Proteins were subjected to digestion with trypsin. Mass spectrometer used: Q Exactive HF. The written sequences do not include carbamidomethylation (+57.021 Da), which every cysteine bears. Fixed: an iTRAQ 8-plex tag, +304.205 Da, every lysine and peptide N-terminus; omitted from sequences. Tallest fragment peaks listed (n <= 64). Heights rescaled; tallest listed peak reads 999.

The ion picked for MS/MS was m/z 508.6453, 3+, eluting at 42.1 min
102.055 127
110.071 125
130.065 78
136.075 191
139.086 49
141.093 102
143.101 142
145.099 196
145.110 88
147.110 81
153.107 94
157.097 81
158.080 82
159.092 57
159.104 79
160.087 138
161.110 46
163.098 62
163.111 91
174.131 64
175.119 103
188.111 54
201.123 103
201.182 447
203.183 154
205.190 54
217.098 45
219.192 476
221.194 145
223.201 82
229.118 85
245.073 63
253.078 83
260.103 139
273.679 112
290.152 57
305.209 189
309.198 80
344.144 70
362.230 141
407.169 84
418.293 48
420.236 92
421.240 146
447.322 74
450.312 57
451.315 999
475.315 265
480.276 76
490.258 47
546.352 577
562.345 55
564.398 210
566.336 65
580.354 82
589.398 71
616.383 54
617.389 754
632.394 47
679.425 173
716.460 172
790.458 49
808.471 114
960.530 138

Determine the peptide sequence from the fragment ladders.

The precursor has m/z 508.6453 and charge 3+, which gives a neutral mass of 1522.914 Da.

y series | from C-terminus | start H2O + H+ (19.018):
y1 451.315: +432.297 = K(+304.21)
y2 564.398: +113.083 = L/I
y3 679.425: +115.027 = D
y4 808.471: +129.046 = E
Step from the final y ion to the whole peptide (MH+): 715.45 = a gap, not read here

The b-ion series, read from the N-terminus, with a start of 1.007 (one proton):
b1 362.230: +361.223 = G with the terminal +304.21
b2 475.315: +113.085 = L/I
b3 546.352: +71.037 = A
b4 617.389: +71.037 = A
b5 716.460: +99.071 = V
b7 960.530: +244.070 = tentatively D + E, or M(+15.99) + P, order unknown
From the last b ion to the whole peptide (MH+ - H2O): 545.38 = tentatively K(+304.21) + L/I, order unknown

The assignment is GLAAVEDLK, and calculation gives its mass as 1522.918 Da. Note that the steps do not separate L from I.

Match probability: 0.99
Fragment assignments: y1 = 451.315 | b4 = 617.389 | b3 = 546.352 | b2 = 475.315 | y2 = 564.398 | tag ion = 305.209 | y3 = 679.425 | b5 = 716.460 | b1 = 362.230 | b7 = 960.530 | immonium E = 102.055 | y4 = 808.471 | int. VE-CO = 201.123 | int. VE = 229.118 | a2 = 447.322 | a4 = 589.398 | int. VED = 344.144 | int. ED = 245.073 | y4-H2O = 790.458